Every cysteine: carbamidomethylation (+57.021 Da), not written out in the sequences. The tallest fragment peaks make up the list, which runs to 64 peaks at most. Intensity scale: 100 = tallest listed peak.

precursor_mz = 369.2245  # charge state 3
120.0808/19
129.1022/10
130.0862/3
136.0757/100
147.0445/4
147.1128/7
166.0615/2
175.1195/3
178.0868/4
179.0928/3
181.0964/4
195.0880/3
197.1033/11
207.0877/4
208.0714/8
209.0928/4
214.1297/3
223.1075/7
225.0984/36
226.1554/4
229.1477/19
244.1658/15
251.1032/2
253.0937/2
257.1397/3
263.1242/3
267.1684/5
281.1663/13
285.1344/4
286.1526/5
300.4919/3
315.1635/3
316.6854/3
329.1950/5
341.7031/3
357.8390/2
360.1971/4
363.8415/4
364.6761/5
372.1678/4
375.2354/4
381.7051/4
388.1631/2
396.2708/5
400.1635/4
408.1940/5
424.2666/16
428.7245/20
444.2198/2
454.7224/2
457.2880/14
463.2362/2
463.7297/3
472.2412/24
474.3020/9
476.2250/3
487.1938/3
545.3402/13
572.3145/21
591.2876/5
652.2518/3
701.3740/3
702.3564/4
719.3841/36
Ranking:
1. RVPAHAVVTR (prob. 70%)
Measured neutral mass: 1104.652 Da
Peak identities: 120.0808 b2-NH3++; 424.2666 b4; 545.3402 y5; 281.1663 b5++; 474.3020 y4; 396.2708 a4; 375.2354 y3; 341.7031 y6++; 175.1195 y1; 316.6854 b6++

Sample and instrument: Biological source: Dicentrarchus labrax. Sample conditions: material: blood serum. Cleaved with trypsin. The instrument was Orbitrap Exploris 480.